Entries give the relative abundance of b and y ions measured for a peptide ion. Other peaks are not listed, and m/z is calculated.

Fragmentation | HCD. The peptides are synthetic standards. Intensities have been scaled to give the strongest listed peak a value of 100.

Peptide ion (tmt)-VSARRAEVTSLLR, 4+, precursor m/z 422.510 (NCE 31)
1) 175.119 = 67.0 y1
2) 201.147 = 3.0 y3^2
3) 244.663 = 4.0 y4^2
4) 267.175 = 17.0 b5^3
5) 288.203 = 37.0 y2
6) 290.854 = 4.0 b6^3
7) 295.187 = 4.0 y5^2
8) 322.208 = 3.0 b4^2
9) 329.239 = 4.0 b1
10) 333.868 = 100.0 b7^3
11) 366.891 = 8.0 b8^3
12) 400.259 = 2.0 b5^2
13) 400.573 = 11.0 b9^3
14) 400.911 = 10.0 y10^3
15) 401.287 = 30.0 y3
16) 409.243 = 10.0 y7^2
17) 416.271 = 3.0 b2
18) 424.590 = 3.0 y11^3
19) 429.584 = 41.0 b10^3
20) 435.777 = 1.0 b6^2
21) 453.600 = 3.0 y12^3
22) 467.279 = 34.0 b11^3
23) 487.308 = 2.0 b3
24) 488.319 = 59.0 y4
25) 500.298 = 5.0 b7^2
26) 504.974 = 12.0 b12^3
27) 522.812 = 3.0 y9^2
28) 589.367 = 24.0 y5
29) 600.357 = 2.0 b9^2
30) 643.873 = 11.0 b10^2
31) 688.435 = 11.0 y6
32) 700.415 = 10.0 b11^2
33) 817.478 = 1.0 y7
34) 888.515 = 1.0 y8

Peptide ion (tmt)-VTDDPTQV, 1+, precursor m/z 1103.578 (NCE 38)
1) 246.145 = 3.0 y2
2) 329.239 = 37.0 b1
3) 347.193 = 2.0 y3
4) 430.286 = 13.0 b2
5) 444.245 = 4.0 y4
6) 545.313 = 47.0 b3
7) 660.340 = 100.0 b4
8) 757.393 = 5.0 b5
9) 858.441 = 5.0 b6
10) 986.499 = 4.0 b7

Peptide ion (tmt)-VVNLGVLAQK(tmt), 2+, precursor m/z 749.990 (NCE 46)
1) 329.239 = 100.0 b1
2) 376.276 = 37.0 y1
3) 428.307 = 48.0 b2
4) 504.334 = 24.0 y2
5) 542.350 = 66.0 b3
6) 575.371 = 29.0 y3
7) 655.434 = 19.0 b4
8) 688.456 = 18.0 y4
9) 712.456 = 55.0 b5
10) 787.524 = 3.0 y5
11) 811.524 = 22.0 b6
12) 844.545 = 11.0 y6
13) 924.608 = 8.0 b7
14) 957.629 = 4.0 y7
15) 995.645 = 3.0 b8
16) 1071.672 = 2.0 y8
17) 1170.741 = 2.0 y9

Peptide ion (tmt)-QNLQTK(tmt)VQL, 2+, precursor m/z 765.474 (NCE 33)
1) 260.160 = 2.0 y2
2) 358.229 = 32.0 b1
3) 359.229 = 3.0 y3
4) 472.272 = 21.0 b2
5) 585.356 = 17.0 b3
6) 586.364 = 56.0 b6^2
7) 586.864 = 21.0 y8^2
8) 635.898 = 79.0 b7^2
9) 699.927 = 100.0 b8^2
10) 713.414 = 19.0 b4
11) 716.487 = 14.0 y4
12) 814.462 = 12.0 b5
13) 817.534 = 18.0 y5
14) 945.593 = 15.0 y6
15) 1058.677 = 11.0 y7
16) 1171.720 = 5.0 b6
17) 1172.720 = 21.0 y8
18) 1270.788 = 3.0 b7

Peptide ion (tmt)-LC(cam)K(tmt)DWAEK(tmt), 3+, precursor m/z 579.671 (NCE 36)
1) 343.254 = 12.0 b1
2) 376.276 = 27.0 y1
3) 430.775 = 5.0 b3^2
4) 488.289 = 100.0 b4^2
5) 503.285 = 4.0 b2
6) 505.318 = 15.0 y2
7) 576.355 = 18.0 y3
8) 581.328 = 12.0 b5^2
9) 616.847 = 11.0 b6^2
10) 617.863 = 9.0 y6^2
11) 681.368 = 14.0 b7^2
12) 697.879 = 22.0 y7^2
13) 762.435 = 49.0 y4
14) 877.462 = 8.0 y5
15) 975.570 = 7.0 b4
16) 1161.649 = 1.0 b5
17) 1232.686 = 1.0 b6

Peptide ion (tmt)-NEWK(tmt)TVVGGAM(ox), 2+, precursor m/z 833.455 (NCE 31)
1) 166.053 = 17.0 y1
2) 237.090 = 6.0 y2
3) 294.112 = 3.0 y3
4) 344.213 = 8.0 b1
5) 351.133 = 11.0 y4
6) 450.202 = 8.0 y5
7) 473.256 = 16.0 b2
8) 559.324 = 22.0 b5^2
9) 608.858 = 65.0 b6^2
10) 658.392 = 100.0 b7^2
11) 659.335 = 4.0 b3
12) 686.903 = 35.0 b8^2
13) 715.414 = 47.0 b9^2
14) 750.932 = 60.0 b10^2
15) 1016.593 = 4.0 b4
16) 1117.641 = 5.0 b5
17) 1216.709 = 6.0 b6
18) 1315.777 = 6.0 b7
19) 1372.799 = 4.0 b8

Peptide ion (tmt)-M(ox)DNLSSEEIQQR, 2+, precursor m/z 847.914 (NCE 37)
1) 175.119 = 79.0 y1
2) 303.178 = 17.0 y2
3) 377.206 = 8.0 b1
4) 431.236 = 20.0 y3
5) 492.233 = 12.0 b2
6) 544.320 = 58.0 y4
7) 606.275 = 10.0 b3
8) 673.363 = 43.0 y5
9) 719.360 = 9.0 b4
10) 802.405 = 17.0 y6
11) 806.392 = 9.0 b5
12) 889.437 = 32.0 y7
13) 893.424 = 4.0 b6
14) 976.469 = 53.0 y8
15) 1022.466 = 8.0 b7
16) 1089.553 = 25.0 y9
17) 1151.509 = 20.0 b8
18) 1203.596 = 100.0 y10
19) 1264.593 = 4.0 b9
20) 1318.623 = 47.0 y11
21) 1392.651 = 2.0 b10
22) 1520.710 = 2.0 b11

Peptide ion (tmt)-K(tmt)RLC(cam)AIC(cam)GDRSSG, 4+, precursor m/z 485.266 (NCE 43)
1) 163.071 = 22.0 y2
2) 248.515 = 20.0 b2^3
3) 250.103 = 4.0 y3
4) 286.209 = 4.0 b3^3
5) 294.218 = 14.0 b1^2
6) 339.553 = 30.0 b4^3
7) 363.232 = 19.0 b5^3
8) 372.268 = 9.0 b2^2
9) 400.927 = 13.0 b6^3
10) 406.204 = 53.0 y4
11) 428.810 = 34.0 b3^2
12) 454.270 = 8.0 b7^3
13) 473.277 = 7.0 b8^3
14) 508.826 = 41.0 b4^2
15) 511.620 = 29.0 b9^3
16) 521.231 = 17.0 y5
17) 544.344 = 34.0 b5^2
18) 578.253 = 73.0 y6
19) 600.886 = 18.0 b6^2
20) 738.284 = 100.0 y7
21) 766.926 = 10.0 b9^2
22) 851.368 = 18.0 y8
23) 922.405 = 8.0 y9

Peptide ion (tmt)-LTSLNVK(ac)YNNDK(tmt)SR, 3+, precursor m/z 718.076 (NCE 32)
1) 175.119 = 28.0 y1
2) 310.208 = 100.0 y3^2
3) 343.254 = 40.0 b1
4) 367.722 = 9.0 y4^2
5) 444.302 = 12.0 b2
6) 481.764 = 7.0 y6^2
7) 531.334 = 16.0 b3
8) 563.296 = 11.0 y7^2
9) 644.418 = 24.0 b4
10) 648.349 = 22.0 y8^2
11) 697.883 = 10.0 y9^2
12) 709.896 = 14.0 b10^2
13) 734.436 = 11.0 y4
14) 754.905 = 11.0 y10^2
15) 758.461 = 57.0 b5
16) 811.447 = 9.0 y11^2
17) 848.479 = 13.0 y5
18) 854.963 = 13.0 y12^2
19) 857.529 = 38.0 b6
20) 905.486 = 65.0 y13^2
21) 962.522 = 42.0 y6
22) 989.554 = 38.0 b13^2
23) 1027.635 = 17.0 b7
24) 1125.585 = 22.0 y7
25) 1295.691 = 10.0 y8
26) 1533.811 = 10.0 b11

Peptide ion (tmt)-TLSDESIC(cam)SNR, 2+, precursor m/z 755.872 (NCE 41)
1) 175.119 = 95.0 y1
2) 289.162 = 17.0 y2
3) 331.218 = 89.0 b1
4) 376.194 = 25.0 y3
5) 444.302 = 37.0 b2
6) 531.334 = 23.0 b3
7) 536.225 = 22.0 y4
8) 646.361 = 100.0 b4
9) 649.309 = 13.0 y5
10) 736.341 = 48.0 y6
11) 775.404 = 66.0 b5
12) 862.436 = 84.0 b6
13) 865.383 = 86.0 y7
14) 975.520 = 13.0 b7
15) 980.410 = 11.0 y8
16) 1067.442 = 25.0 y9
17) 1135.550 = 4.0 b8
18) 1180.526 = 18.0 y10
19) 1222.582 = 1.0 b9

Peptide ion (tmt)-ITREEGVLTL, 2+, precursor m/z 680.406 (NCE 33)
1) 132.102 = 9.4 y1
2) 233.150 = 63.5 y2
3) 343.254 = 18.8 b1
4) 346.234 = 8.3 y3
5) 429.748 = 37.5 b5^2
6) 458.258 = 9.4 b6^2
7) 458.759 = 5.2 y8^2
8) 507.793 = 42.7 b7^2
9) 564.335 = 93.8 b8^2
10) 600.403 = 4.2 b3
11) 614.859 = 100.0 b9^2
12) 631.366 = 3.1 y6
13) 858.488 = 4.2 b5
14) 915.510 = 3.1 b6
15) 916.510 = 3.1 y8
16) 1014.578 = 15.6 b7
17) 1017.557 = 10.4 y9
18) 1127.662 = 24.0 b8